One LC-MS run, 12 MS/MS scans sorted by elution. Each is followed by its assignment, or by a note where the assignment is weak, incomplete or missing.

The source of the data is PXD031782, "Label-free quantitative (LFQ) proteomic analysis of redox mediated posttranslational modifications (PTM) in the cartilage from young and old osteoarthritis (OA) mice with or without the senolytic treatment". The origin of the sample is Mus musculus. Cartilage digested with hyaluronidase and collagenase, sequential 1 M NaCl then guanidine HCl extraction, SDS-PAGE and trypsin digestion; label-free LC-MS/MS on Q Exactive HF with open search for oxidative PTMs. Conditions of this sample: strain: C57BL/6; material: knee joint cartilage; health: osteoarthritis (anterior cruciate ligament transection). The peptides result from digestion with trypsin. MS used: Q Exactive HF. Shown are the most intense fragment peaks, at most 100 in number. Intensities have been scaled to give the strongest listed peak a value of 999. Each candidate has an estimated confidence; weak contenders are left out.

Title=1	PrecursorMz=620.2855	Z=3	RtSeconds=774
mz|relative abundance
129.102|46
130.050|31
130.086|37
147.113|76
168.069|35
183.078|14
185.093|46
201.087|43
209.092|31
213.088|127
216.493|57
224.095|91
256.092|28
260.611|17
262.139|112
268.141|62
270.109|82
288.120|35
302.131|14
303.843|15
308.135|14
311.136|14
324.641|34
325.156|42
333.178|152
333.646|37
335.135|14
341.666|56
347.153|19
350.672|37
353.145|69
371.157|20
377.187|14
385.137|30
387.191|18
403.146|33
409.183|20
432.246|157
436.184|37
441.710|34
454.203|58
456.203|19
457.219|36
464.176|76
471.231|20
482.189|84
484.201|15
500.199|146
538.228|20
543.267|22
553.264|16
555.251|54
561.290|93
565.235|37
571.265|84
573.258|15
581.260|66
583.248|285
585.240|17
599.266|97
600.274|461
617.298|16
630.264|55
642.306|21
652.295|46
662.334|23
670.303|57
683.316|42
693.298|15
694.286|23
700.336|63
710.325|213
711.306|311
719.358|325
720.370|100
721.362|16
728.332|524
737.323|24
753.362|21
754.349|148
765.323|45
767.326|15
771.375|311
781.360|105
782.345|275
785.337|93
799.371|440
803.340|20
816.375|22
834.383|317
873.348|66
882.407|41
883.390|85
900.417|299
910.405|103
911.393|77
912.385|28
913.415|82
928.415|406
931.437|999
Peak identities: y1 = 147.113, y2 = 262.139, y3 = 333.178, y4 = 432.246, y5 = 561.290, y6 = 662.334, y7 = 719.358, y8 = 834.383, y9 = 931.437, b3 = 471.231, b4 = 600.274, b5 = 728.332, b6 = 799.371, b7 = 928.415, b10^2+ = 599.266, y1-H2O = 129.102, y1-NH3 = 130.086, y8-H2O = 816.375, y8-NH3^2+ = 409.183, y9-H2O^2+ = 457.219, b3-NH3 = 454.203, b4-NH3 = 583.248, b5-H2O = 710.325, b5-NH3 = 711.306, b6-H2O = 781.360, b6-NH3 = 782.345, b7-H2O = 910.405, b7-NH3 = 911.393, a5 = 700.336, a6 = 771.375, a7 = 900.417, internal AE-H2O = 183.078, internal PD-CO = 185.093, internal AE = 201.087, internal PD = 213.088, internal PDG = 270.109, internal GTE = 288.120, internal PDGT = 371.157, internal DGTE = 403.146, internal PDGTE = 500.199
Proposed sequence: (+57.02)-QREEQAEPDGTEVADK
How sure: medium, 75%

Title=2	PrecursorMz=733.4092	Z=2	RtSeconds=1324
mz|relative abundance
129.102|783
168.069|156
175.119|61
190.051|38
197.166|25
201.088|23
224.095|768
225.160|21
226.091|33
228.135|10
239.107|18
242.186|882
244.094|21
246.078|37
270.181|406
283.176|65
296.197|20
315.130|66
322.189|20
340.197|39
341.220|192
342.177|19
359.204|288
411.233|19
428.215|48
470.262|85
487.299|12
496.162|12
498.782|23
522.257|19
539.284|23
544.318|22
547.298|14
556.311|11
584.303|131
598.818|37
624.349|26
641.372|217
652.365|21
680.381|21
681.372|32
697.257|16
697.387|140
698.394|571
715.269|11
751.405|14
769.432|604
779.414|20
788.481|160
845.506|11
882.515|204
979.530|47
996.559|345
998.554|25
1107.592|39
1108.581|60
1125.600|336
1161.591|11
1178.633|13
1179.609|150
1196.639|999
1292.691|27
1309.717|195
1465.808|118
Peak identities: y1 = 175.119, y3 = 359.204, y4 = 487.299, y5 = 544.318, y6 = 641.372, y7 = 698.394, y8 = 769.432, y9 = 882.515, y10 = 996.559, y10^2+ = 498.782, y11 = 1125.600, y12 = 1196.639, y12^2+ = 598.818, y13 = 1309.717, b2 = 270.181, b3 = 341.220, b4 = 470.262, b5 = 584.303, b6 = 697.387, y3-NH3 = 342.177, y6-NH3 = 624.349, y7-H2O = 680.381, y7-NH3 = 681.372, y11-H2O = 1107.592, y11-NH3 = 1108.581, y12-H2O = 1178.633, y12-NH3 = 1179.609, y13-NH3 = 1292.691, b7-NH3 = 751.405, a1 = 129.102, a2 = 242.186, a5 = 556.311, p = 1465.808, internal AE = 201.088, internal NL = 228.135, internal EN = 244.094, internal PGK = 283.176, internal AEN = 315.130, internal GPGK = 340.197, internal LAEN = 428.215
Proposed sequence: (+57.02)-VLAENLAGPGKPSR
How sure: fairly high, 85%
Elemental formula: C63H108N20O20; Calculated mass: 1464.8049 Da; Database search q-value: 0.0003; Source protein: Titin (Ttn, A2ASS6)

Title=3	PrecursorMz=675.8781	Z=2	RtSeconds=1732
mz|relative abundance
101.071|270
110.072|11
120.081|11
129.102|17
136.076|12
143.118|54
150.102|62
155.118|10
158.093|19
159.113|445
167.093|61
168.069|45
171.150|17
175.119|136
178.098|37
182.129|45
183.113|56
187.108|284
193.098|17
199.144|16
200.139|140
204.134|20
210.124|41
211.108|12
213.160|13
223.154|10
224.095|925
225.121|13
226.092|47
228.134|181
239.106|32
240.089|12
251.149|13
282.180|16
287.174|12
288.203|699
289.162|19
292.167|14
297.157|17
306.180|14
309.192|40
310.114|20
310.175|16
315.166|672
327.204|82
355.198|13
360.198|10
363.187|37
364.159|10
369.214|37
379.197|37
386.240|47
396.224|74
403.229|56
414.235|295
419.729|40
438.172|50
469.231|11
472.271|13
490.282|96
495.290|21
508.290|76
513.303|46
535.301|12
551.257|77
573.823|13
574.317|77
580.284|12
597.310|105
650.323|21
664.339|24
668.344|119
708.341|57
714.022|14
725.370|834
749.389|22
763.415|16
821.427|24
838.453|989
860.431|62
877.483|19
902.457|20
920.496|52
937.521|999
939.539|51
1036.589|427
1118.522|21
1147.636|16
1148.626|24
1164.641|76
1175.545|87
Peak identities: y1 = 175.119, y2 = 288.203, y3 = 403.229, y4 = 597.310, y5 = 668.344, y6 = 725.370, y6^2+ = 363.187, y7 = 838.453, y7^2+ = 419.729, y8 = 937.521, y9 = 1036.589, y10 = 1164.641, b2 = 187.108, b3 = 315.166, b4 = 414.235, b5 = 513.303, y1-NH3 = 158.093, y4-NH3 = 580.284, y6-NH3 = 708.341, y7-NH3 = 821.427, y8-NH3 = 920.496, y10-H2O^2+ = 573.823, y10-NH3^2+ = 574.317, b3-H2O = 297.157, b4-H2O = 396.224, b5-H2O = 495.290, a2 = 159.113, a3 = 287.174, a4 = 386.240, internal VV-CO = 171.150, internal VV = 199.144, internal VQ-CO = 200.139, internal VL = 213.160, internal VQ = 228.134, internal H(+57.02)D = 310.114, internal VQV = 327.204, internal GAH(+57.02)D = 438.172, Imm-Q = 101.071, Imm-H = 110.072
Proposed sequence: SVQVVLGAH(+57.02)DLR
How sure: medium, 75%

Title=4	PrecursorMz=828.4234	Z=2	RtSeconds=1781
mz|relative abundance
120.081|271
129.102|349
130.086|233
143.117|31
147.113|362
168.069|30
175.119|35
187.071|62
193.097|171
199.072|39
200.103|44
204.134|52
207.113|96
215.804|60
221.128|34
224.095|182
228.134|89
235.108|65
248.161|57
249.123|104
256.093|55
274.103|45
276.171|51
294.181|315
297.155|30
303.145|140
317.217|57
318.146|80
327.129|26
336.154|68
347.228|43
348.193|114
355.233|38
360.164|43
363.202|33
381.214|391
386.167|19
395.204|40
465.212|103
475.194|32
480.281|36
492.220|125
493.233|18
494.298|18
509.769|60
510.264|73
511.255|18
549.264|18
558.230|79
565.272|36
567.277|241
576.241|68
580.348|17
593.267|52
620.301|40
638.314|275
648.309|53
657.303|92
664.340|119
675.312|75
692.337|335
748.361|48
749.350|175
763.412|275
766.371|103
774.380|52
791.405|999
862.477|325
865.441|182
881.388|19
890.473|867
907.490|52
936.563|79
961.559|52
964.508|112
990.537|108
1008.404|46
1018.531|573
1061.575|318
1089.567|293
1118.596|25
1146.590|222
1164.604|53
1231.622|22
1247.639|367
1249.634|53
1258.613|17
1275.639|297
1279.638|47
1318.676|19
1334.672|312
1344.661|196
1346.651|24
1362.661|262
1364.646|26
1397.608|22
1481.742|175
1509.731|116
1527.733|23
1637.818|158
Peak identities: y1 = 147.113, y2 = 294.181, y3 = 381.214, y5 = 567.277, y6 = 638.314, y7 = 766.371, y8 = 865.441, y9 = 964.508, b3 = 492.220, b4 = 593.267, b5 = 692.337, b6 = 791.405, b7 = 890.473, b8 = 1018.531, b8^2+ = 509.769, b9 = 1089.567, b10 = 1146.590, b11 = 1275.639, b12 = 1362.661, b13 = 1509.731, y1-H2O = 129.102, y1-NH3 = 130.086, y2-H2O = 276.171, y3-H2O = 363.202, y4-NH3 = 493.233, y5-H2O = 549.264, y6-H2O = 620.301, y7-H2O = 748.361, y7-NH3 = 749.350, b2-NH3 = 360.164, b3-NH3 = 475.194, b4-NH3 = 576.241, b5-NH3 = 675.312, b6-NH3 = 774.380, b11-NH3 = 1258.613, b12-H2O = 1344.661, a1 = 193.097, a4 = 565.272, a5 = 664.340, a6 = 763.412, a7 = 862.477, a8 = 990.537, a9 = 1061.575, a10 = 1118.596, a11 = 1247.639, a12 = 1334.672, a13 = 1481.742, internal GE = 187.071, internal QA = 200.103, internal SF-CO = 207.113, internal VQ = 228.134, internal SF = 235.108, internal GES-H2O = 256.093, internal GES = 274.103, internal QAGE = 386.167, Imm-F = 120.081
Proposed sequence: (+57.02)-YRDTVVVQAGESFK
How sure: medium, 75%

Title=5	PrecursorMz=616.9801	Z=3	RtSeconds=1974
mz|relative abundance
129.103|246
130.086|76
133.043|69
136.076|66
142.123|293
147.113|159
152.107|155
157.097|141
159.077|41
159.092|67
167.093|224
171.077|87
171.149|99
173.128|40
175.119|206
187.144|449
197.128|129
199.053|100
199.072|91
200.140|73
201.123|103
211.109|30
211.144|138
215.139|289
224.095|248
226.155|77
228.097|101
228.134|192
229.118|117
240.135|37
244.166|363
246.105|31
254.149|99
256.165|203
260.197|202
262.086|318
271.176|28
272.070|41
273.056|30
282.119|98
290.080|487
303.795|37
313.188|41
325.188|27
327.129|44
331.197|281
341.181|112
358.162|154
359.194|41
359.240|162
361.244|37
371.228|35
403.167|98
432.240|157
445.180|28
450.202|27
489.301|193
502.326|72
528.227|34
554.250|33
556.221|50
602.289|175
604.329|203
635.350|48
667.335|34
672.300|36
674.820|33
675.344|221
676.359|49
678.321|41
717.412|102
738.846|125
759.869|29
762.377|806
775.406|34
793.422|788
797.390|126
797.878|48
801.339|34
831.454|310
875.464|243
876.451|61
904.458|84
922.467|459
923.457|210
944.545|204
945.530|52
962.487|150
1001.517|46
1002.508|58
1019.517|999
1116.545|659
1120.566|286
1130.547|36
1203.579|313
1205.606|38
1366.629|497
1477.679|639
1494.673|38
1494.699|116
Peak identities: y1 = 175.119, y3 = 359.240, y5 = 635.350, y7 = 793.422, y8 = 922.467, y9 = 1116.545, y10 = 1203.579, y10^2+ = 602.289, y11 = 1366.629, y12 = 1494.699, y13^2+ = 797.390, b2 = 157.097, b3 = 256.165, y2-NH3 = 271.176, y7-H2O = 775.406, y8-H2O = 904.458, y11-H2O^2+ = 674.820, y12-NH3 = 1477.679, y12-H2O^2+ = 738.846, a2 = 129.103, internal YSH(+57.02) = 445.180, Imm-Y = 136.076
Proposed sequence: VGVVQYSH(+57.02)EGTFEAIR
How sure: fairly high, 90%
Elemental formula: C82H125N23O26; Calculated mass: 1847.9166 Da; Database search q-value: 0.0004; Source protein: Collagen alpha-2(VI) chain (Col6a2, Q02788)

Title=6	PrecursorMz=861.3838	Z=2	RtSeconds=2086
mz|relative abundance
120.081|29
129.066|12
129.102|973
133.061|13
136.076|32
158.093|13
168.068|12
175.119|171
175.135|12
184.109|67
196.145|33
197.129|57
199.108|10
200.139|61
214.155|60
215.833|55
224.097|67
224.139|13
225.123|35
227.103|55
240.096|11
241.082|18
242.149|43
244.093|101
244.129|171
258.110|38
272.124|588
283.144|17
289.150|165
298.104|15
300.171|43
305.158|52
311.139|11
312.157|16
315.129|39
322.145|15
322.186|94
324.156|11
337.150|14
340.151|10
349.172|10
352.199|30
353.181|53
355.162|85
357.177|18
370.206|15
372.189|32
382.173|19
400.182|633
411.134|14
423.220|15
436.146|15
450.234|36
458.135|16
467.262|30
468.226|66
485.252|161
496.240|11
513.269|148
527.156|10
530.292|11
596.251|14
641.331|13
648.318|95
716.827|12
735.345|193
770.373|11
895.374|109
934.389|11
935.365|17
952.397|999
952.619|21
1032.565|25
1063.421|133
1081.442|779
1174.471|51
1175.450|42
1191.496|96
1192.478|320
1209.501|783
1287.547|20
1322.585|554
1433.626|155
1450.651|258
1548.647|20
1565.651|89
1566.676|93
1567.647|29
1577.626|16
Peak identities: y1 = 175.119, y2 = 322.186, y3 = 485.252, y4 = 648.318, y5 = 735.345, y6 = 895.374, y7 = 952.397, y8 = 1081.442, y9 = 1209.501, y10 = 1322.585, y11 = 1450.651, y12 = 1565.651, b2 = 272.124, b3 = 400.182, b4 = 513.269, b5 = 641.331, b6 = 770.373, y1-NH3 = 158.093, y2-NH3 = 305.158, y3-NH3 = 468.226, y7-H2O = 934.389, y7-NH3 = 935.365, y8-H2O = 1063.421, y9-H2O = 1191.496, y9-NH3 = 1192.478, y9-H2O^2+ = 596.251, y11-NH3 = 1433.626, y11-H2O^2+ = 716.827, y12-NH3 = 1548.647, b3-H2O = 382.173, b4-NH3 = 496.240, a1 = 129.102, a2 = 244.129, a3 = 372.189, internal QL-CO = 214.155, internal QE-H2O = 240.096, internal QL = 242.149, internal DQ = 244.093, internal QE = 258.110, internal YF-CO = 283.144, internal YF = 311.139, internal QEG = 315.129, internal DQL = 357.177, internal QLQ = 370.206, internal C(+57.02)SY = 411.134, Imm-F = 120.081, Imm-Y = 136.076
Proposed sequence: (+43.01)-IDQLQEGC(+57.02)SYYFR
How sure: fairly high, 85%
Elemental formula: C75H108N20O25S; Calculated mass: 1720.7515 Da; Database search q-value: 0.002

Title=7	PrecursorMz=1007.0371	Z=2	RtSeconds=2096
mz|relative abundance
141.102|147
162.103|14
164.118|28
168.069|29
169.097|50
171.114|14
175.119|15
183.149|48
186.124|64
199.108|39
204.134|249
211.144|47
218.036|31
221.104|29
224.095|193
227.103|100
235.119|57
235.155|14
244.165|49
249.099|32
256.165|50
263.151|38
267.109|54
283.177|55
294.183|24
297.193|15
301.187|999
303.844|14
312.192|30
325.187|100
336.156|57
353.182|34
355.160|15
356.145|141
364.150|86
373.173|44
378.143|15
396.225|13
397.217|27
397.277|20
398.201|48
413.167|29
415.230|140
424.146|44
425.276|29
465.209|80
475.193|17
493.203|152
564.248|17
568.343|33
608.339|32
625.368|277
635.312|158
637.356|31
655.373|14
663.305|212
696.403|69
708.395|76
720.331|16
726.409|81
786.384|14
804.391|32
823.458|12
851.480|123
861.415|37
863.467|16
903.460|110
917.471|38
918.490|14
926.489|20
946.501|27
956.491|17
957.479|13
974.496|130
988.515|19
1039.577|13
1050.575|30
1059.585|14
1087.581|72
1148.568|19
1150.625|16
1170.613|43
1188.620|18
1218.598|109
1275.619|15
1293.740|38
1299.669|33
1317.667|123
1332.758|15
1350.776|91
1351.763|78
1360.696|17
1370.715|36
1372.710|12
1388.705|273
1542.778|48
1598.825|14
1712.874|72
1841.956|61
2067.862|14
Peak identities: nothing assigned
Proposed sequence: unassigned

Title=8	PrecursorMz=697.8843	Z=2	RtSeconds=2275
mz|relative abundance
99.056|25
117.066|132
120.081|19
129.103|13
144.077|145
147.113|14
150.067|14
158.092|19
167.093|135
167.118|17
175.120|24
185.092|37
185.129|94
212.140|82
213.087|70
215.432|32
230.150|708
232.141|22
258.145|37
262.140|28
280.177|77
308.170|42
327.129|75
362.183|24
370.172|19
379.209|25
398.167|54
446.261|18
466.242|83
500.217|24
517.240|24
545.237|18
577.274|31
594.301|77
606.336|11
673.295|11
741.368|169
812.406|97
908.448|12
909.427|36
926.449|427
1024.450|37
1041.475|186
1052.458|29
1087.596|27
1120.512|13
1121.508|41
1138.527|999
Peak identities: y1 = 147.113, y2 = 262.140, y4 = 446.261, y11 = 1087.596, b2 = 308.170, b3 = 379.209, b6 = 606.336, y1-H2O = 129.103, a1 = 167.093, a2 = 280.177
Proposed sequence: (+57.02)-HLAGLGLTEAIDK
How sure: very low, 35%

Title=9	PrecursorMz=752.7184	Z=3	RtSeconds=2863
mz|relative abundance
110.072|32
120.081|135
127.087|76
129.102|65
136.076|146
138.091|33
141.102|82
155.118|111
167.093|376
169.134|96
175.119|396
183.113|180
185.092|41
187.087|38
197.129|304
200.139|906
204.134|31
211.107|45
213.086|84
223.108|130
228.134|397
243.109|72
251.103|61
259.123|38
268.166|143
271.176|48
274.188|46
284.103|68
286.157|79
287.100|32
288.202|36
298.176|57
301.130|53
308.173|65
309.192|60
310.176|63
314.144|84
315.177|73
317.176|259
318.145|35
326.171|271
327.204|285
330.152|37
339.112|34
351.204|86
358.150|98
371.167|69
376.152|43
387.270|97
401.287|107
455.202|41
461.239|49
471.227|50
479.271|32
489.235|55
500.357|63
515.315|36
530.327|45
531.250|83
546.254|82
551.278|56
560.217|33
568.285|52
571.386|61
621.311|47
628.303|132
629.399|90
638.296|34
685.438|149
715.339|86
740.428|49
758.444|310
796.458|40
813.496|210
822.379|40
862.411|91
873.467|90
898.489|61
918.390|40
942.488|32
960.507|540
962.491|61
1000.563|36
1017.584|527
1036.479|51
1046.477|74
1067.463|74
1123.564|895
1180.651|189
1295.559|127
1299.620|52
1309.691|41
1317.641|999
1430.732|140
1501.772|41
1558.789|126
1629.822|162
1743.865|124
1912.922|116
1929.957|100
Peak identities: y1 = 175.119, y2 = 288.202, y3 = 401.287, y4 = 530.327, y5 = 629.399, y6 = 758.444, y7 = 873.467, y8 = 960.507, y9 = 1123.564, y10 = 1317.641, y11 = 1430.732, y12 = 1501.772, y13 = 1558.789, y14 = 1629.822, y15 = 1743.865, y16 = 1929.957, b2 = 228.134, b3 = 327.204, y2-NH3 = 271.176, y6-H2O = 740.428, y8-H2O = 942.488, y10-H2O = 1299.620, y16-NH3 = 1912.922, b2-NH3 = 211.107, b3-H2O = 309.192, b3-NH3 = 310.176, a2 = 200.139, internal YS-CO = 223.108, internal NAG = 243.109, internal YS = 251.103, internal VW = 286.157, internal WN = 301.130, internal LH(+57.02) = 308.173, internal NAGA = 314.144, internal H(+57.02)Y = 358.150, Imm-H = 110.072, Imm-Y = 136.076
Proposed sequence: NLVWNAGALH(+57.02)YSDEVEIIR
How sure: fairly high, 90%
Elemental formula: C101H154N28O31; Calculated mass: 2255.1335 Da; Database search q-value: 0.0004; Source protein: Collagen alpha-1(VI) chain (Col6a1, Q04857)

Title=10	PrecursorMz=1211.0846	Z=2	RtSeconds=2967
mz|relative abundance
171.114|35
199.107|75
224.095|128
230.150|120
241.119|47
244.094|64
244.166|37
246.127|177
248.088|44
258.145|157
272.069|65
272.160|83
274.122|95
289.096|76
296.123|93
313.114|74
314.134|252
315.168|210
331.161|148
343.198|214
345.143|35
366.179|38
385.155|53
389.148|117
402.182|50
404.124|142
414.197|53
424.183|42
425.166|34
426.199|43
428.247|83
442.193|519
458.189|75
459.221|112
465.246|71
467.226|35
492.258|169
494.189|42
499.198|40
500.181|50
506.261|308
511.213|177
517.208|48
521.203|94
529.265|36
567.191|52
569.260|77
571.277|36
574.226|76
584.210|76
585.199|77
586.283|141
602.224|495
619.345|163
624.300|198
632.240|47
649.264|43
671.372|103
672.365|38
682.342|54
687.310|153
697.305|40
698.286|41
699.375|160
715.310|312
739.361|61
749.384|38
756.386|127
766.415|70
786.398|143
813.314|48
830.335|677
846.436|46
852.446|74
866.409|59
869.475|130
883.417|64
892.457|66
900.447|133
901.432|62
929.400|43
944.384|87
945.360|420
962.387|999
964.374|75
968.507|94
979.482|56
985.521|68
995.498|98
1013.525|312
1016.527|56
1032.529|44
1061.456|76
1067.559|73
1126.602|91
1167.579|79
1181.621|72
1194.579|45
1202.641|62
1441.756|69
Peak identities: y2 = 248.088, y4 = 521.203, y5 = 649.264, y8 = 962.387, y9 = 1061.456, b2 = 258.145, b3 = 315.168, b4 = 428.247, b6 = 671.372, b7 = 786.398, b8 = 900.447, b9 = 1013.525, b10 = 1126.602, y5-NH3 = 632.240, y8-H2O = 944.384, y8-NH3 = 945.360, b8-NH3 = 883.417, b13-H2O = 1441.756, a2 = 230.150, internal PTD-H2O = 296.123, internal PTD = 314.134, internal TDQ = 345.143, internal C(+57.02)ID = 389.148, internal QC(+57.02)I = 402.182, internal DQC(+57.02) = 404.124, internal PTDQ = 442.193, internal DDNI = 458.189, internal DQC(+57.02)I = 517.208, internal PTDQC(+57.02) = 602.224, internal PTDQC(+57.02)I = 715.310
Proposed sequence: (+57.02)-SLGLKDDNIIFSVPTDQC(+57.02)IDN
How sure: medium, 75%

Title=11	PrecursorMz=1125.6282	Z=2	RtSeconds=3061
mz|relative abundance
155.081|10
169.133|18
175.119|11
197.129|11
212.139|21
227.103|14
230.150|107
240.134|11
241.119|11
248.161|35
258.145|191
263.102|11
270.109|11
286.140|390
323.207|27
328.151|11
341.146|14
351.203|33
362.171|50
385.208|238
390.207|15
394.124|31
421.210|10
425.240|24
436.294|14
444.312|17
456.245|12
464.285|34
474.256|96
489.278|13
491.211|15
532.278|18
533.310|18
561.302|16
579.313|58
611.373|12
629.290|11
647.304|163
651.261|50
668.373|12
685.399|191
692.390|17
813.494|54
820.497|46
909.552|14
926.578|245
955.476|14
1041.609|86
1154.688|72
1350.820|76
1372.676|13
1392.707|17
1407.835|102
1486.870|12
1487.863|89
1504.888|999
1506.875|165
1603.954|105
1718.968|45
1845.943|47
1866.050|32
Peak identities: y1 = 175.119, y3 = 390.207, y4 = 489.278, y6 = 685.399, y7 = 813.494, y8 = 926.578, y9 = 1041.609, y10 = 1154.688, y12 = 1350.820, y13 = 1407.835, y14 = 1504.888, y15 = 1603.954, y16 = 1718.968, y17 = 1866.050, b2 = 286.140, b3 = 385.208, b4 = 532.278, b5 = 647.304, y6-NH3 = 668.373, y8-NH3 = 909.552, y14-H2O = 1486.870, y14-NH3 = 1487.863, b5-H2O = 629.290, a2 = 258.145, internal PG = 155.081, internal VP-CO = 169.133, internal VP = 197.129, internal FD = 263.102, internal VPGP = 351.203, internal VFD = 362.171, internal PVLD = 425.240, internal PGPVL = 464.285, internal EVFD = 491.211, internal PGPVLD = 579.313
Proposed sequence: (+57.02)-VEVFDVPGPVLDLKPVVTNR
How sure: medium, 70%

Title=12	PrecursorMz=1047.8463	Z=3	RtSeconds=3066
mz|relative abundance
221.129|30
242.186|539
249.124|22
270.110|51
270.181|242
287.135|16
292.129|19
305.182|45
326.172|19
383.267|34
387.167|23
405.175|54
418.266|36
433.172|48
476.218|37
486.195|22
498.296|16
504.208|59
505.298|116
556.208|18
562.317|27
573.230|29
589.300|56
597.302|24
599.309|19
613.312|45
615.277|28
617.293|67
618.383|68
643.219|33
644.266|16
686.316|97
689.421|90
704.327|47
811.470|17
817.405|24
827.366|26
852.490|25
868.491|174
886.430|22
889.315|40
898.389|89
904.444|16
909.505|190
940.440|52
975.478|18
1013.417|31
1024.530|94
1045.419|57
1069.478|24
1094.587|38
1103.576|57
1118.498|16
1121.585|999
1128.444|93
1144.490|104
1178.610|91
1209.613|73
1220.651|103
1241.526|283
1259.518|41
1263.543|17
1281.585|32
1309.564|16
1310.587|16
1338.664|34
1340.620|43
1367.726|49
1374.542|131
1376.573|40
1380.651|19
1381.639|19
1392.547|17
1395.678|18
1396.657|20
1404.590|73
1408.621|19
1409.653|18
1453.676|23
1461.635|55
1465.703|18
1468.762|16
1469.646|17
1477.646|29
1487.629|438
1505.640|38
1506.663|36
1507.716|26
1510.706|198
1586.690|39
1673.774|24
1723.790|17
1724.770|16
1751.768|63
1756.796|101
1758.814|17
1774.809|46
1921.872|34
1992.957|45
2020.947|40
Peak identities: y3 = 305.182, y4 = 418.266, y5 = 505.298, y6 = 618.383, y7 = 689.421, y8 = 852.490, y9 = 909.505, y10 = 1024.530, y11 = 1121.585, y12 = 1220.651, y13 = 1367.726, y14 = 1468.762, b2 = 270.181, b3 = 383.267, b4 = 498.296, b5 = 613.312, b7 = 868.491, b9 = 1094.587, b10 = 1209.613, b11 = 1338.664, b12 = 1395.678, b13 = 1510.706, b14 = 1673.774, b15 = 1774.809, b16 = 1921.872, b17 = 2020.947, y11-H2O = 1103.576, b15-H2O = 1756.796, b26-H2O^2+ = 1453.676, a2 = 242.186, a17 = 1992.957, internal TF-CO = 221.129, internal TF = 249.124, internal PDG = 270.110, internal GYA = 292.129, internal PDGY = 433.172, internal PDGYA = 504.208, internal PDGYAL = 617.293, internal PEDEGD = 643.219
Proposed sequence: (+57.02)-LVIDDVRPEDEGDYTFVPDGYALSLSAK
How sure: medium, 65%